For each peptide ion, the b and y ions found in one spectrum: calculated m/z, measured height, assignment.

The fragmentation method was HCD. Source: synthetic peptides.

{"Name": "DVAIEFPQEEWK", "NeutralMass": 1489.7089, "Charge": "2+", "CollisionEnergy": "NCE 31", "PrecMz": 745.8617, "ms2": [[147.11,17,"y1"],[215.10,73,"b2"],[286.14,100,"b3"],[333.19,16,"y2"],[399.22,15,"b4"],[408.70,7,"y6²⁺"],[462.23,5,"y3"],[482.23,4,"y7²⁺"],[528.27,6,"b5"],[591.28,10,"y4"],[719.34,4,"y5"],[816.39,84,"y6"],[963.46,44,"y7"],[1092.50,43,"y8"],[1205.58,13,"y9"],[1276.62,12,"y10"]]}

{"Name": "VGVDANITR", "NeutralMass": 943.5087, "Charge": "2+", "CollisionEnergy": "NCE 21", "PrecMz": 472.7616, "ms2": [[157.10,27,"b2"],[175.12,5,"y1"],[256.17,22,"b3"],[276.17,13,"y2"],[345.18,1,"y6²⁺"],[371.19,17,"b4"],[389.25,8,"y3"],[394.72,42,"y7²⁺"],[423.23,8,"y8²⁺"],[442.23,6,"b5"],[503.29,23,"y4"],[556.27,1,"b6"],[574.33,33,"y5"],[669.36,2,"b7"],[689.36,100,"y6"],[770.40,1,"b8"],[788.43,26,"y7"],[845.45,63,"y8"]]}

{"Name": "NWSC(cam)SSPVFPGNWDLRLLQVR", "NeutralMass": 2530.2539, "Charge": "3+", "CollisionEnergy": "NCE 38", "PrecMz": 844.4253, "ms2": [[175.12,100,"y1"],[274.19,7,"y2"],[301.13,47,"b2"],[388.16,6,"b3"],[402.25,8,"y3"],[449.30,56,"y7²⁺"],[515.33,9,"y4"],[599.86,7,"y9²⁺"],[628.41,16,"y5"],[733.91,50,"y12²⁺"],[807.45,18,"y13²⁺"],[897.60,25,"y7"],[905.51,62,"y15²⁺"],[949.03,16,"y16²⁺"],[992.54,19,"y17²⁺"],[1072.56,13,"y18²⁺"],[1116.07,17,"y19²⁺"],[1466.82,10,"y12"]]}

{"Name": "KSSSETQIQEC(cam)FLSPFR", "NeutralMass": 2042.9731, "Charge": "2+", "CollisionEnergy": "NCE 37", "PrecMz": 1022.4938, "ms2": [[175.12,52,"y1"],[419.24,48,"y3"],[506.27,43,"y4"],[519.24,17,"b5"],[766.42,22,"y6"],[926.46,46,"y7"],[1055.50,39,"y8"],[1183.56,100,"y9"],[1296.64,77,"y10"],[1424.70,26,"y11"],[1525.75,37,"y12"],[1654.79,14,"y13"],[1741.82,18,"y14"],[1915.89,18,"y16"]]}

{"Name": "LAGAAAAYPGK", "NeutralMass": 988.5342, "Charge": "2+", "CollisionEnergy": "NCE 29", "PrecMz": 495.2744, "ms2": [[147.11,9,"y1"],[185.13,64,"b2"],[204.13,5,"y2"],[242.15,30,"b3"],[301.19,78,"y3"],[313.19,16,"b4"],[384.22,8,"b5"],[403.21,2,"y9²⁺"],[438.73,2,"y10²⁺"],[455.26,5,"b6"],[464.25,20,"y4"],[526.30,3,"b7"],[535.29,20,"y5"],[606.32,34,"y6"],[677.36,47,"y7"],[689.36,3,"b8"],[748.40,9,"y8"],[805.42,100,"y9"],[876.46,31,"y10"]]}

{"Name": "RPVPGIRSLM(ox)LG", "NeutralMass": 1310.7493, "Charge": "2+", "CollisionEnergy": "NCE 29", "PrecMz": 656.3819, "ms2": [[189.12,27,"y2"],[254.16,14,"b2"],[336.16,16,"y3"],[353.23,31,"b3"],[388.75,28,"b7²⁺"],[432.26,14,"b8²⁺"],[562.32,24,"b10²⁺"],[618.87,25,"b11²⁺"],[959.53,51,"y9"],[1155.66,100,"y11"]]}

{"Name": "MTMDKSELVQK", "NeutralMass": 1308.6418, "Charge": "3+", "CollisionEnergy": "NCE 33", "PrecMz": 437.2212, "ms2": [[147.11,100,"y1"],[233.10,36,"b2"],[275.17,46,"y2"],[374.24,28,"y3"],[416.25,28,"y7²⁺"],[473.76,35,"y8²⁺"],[487.32,27,"y4"],[539.28,32,"y9²⁺"],[589.81,37,"y10²⁺"],[616.37,30,"y5"],[703.40,92,"y6"],[831.49,28,"y7"],[946.52,56,"y8"],[1077.56,4,"y9"]]}

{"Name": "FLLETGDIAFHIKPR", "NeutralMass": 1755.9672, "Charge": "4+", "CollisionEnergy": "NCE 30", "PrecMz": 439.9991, "ms2": [[175.12,3,"y1"],[261.16,35,"b2"],[272.17,15,"y2"],[290.18,1,"y7³⁺"],[325.71,52,"y5²⁺"],[327.87,2,"y8³⁺"],[374.24,14,"b3"],[385.22,1,"y10³⁺"],[399.24,36,"y6²⁺"],[400.27,23,"y3"],[434.76,100,"y7²⁺"],[491.30,42,"y8²⁺"],[503.29,9,"b4"],[513.35,35,"y4"],[548.82,27,"y9²⁺"],[577.33,23,"y10²⁺"],[604.33,2,"b5"],[627.85,13,"y11²⁺"],[650.41,21,"y5"],[661.36,2,"b6"],[692.37,5,"y12²⁺"],[776.38,5,"b7"],[797.48,9,"y6"],[868.52,6,"y7"]]}

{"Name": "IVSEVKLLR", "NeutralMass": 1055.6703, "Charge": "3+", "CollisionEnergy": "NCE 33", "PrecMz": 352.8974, "ms2": [[175.12,42,"y1"],[213.16,5,"b2"],[265.19,5,"y4²⁺"],[288.20,21,"y2"],[314.73,16,"y5²⁺"],[379.25,2,"y6²⁺"],[401.29,71,"y3"],[422.77,51,"y7²⁺"],[472.30,11,"y8²⁺"],[529.38,100,"y4"],[628.45,76,"y5"],[757.49,30,"y6"],[844.53,35,"y7"]]}

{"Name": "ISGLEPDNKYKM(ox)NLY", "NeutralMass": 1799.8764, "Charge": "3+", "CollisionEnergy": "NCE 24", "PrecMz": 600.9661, "ms2": [[182.08,5,"y1"],[201.12,22,"b2"],[258.14,5,"b3"],[295.17,1,"y2"],[371.23,2,"b4"],[409.21,1,"y3"],[488.25,1,"y7²⁺"],[500.27,3,"b5"],[545.27,5,"y8²⁺"],[556.24,1,"y4"],[602.79,1,"y9²⁺"],[651.31,27,"y10²⁺"],[684.34,2,"y5"],[696.85,1,"b12²⁺"],[712.35,1,"b7"],[715.83,12,"y11²⁺"],[753.87,8,"b13²⁺"],[772.38,5,"y12²⁺"],[800.89,74,"y13²⁺"],[810.41,4,"b14²⁺"],[844.40,100,"y14²⁺"],[847.40,2,"y6"],[1089.54,1,"y8"],[1204.57,1,"y9"],[1301.62,2,"y10"]]}

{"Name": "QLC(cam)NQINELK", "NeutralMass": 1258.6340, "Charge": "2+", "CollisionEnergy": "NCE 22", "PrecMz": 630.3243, "ms2": [[147.11,44,"y1"],[242.15,47,"b2"],[260.20,39,"y2"],[389.24,21,"y3"],[402.18,16,"b3"],[503.28,92,"y4"],[509.75,67,"y8²⁺"],[516.22,13,"b4"],[566.29,16,"y9²⁺"],[616.37,53,"y5"],[744.43,36,"y6"],[858.47,64,"y7"],[1000.45,8,"b8"],[1018.50,100,"y8"],[1113.54,9,"b9"],[1131.58,6,"y9"]]}

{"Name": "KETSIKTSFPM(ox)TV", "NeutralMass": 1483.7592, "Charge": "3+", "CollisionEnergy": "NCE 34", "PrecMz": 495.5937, "ms2": [[118.09,58,"y1"],[219.13,90,"y2"],[258.14,18,"b2"],[359.19,14,"b3"],[366.17,3,"y3"],[394.73,5,"b7²⁺"],[438.25,8,"b8²⁺"],[446.22,21,"b4"],[463.22,10,"y4"],[511.78,100,"b9²⁺"],[559.31,60,"b5"],[560.31,36,"b10²⁺"],[633.82,10,"b11²⁺"],[687.40,13,"b6"],[1022.55,13,"b9"]]}

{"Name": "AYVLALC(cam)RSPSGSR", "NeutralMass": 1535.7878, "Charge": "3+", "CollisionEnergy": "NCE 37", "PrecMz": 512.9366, "ms2": [[175.12,11,"y1"],[235.11,46,"b2"],[262.15,1,"y2"],[319.17,2,"y3"],[334.18,9,"b3"],[373.70,3,"y7²⁺"],[406.20,2,"y4"],[447.26,1,"b4"],[453.71,9,"y8²⁺"],[503.26,15,"y5"],[510.26,20,"y9²⁺"],[545.77,64,"y10²⁺"],[590.29,17,"y6"],[602.32,100,"y11²⁺"],[651.85,83,"y12²⁺"],[733.38,6,"y13²⁺"],[906.42,1,"y8"]]}

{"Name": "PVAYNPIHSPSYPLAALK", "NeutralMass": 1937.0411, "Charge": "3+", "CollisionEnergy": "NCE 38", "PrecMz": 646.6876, "ms2": [[147.11,83,"y1"],[197.13,100,"b2"],[260.20,52,"y2"],[268.17,67,"b3"],[331.23,26,"y3"],[402.27,31,"y4"],[431.23,19,"b4"],[446.74,9,"b8²⁺"],[480.28,6,"y9²⁺"],[490.25,6,"b9²⁺"],[515.36,6,"y5"],[545.27,54,"b5"],[582.30,13,"b11²⁺"],[592.33,12,"y11²⁺"],[612.41,61,"y6"],[642.32,15,"b6"],[663.83,9,"b12²⁺"],[755.41,17,"b7"],[775.47,12,"y7"],[862.50,14,"y8"],[959.56,56,"y9"],[1046.59,29,"y10"],[1163.58,7,"b11"],[1183.65,24,"y11"],[1326.65,8,"b12"]]}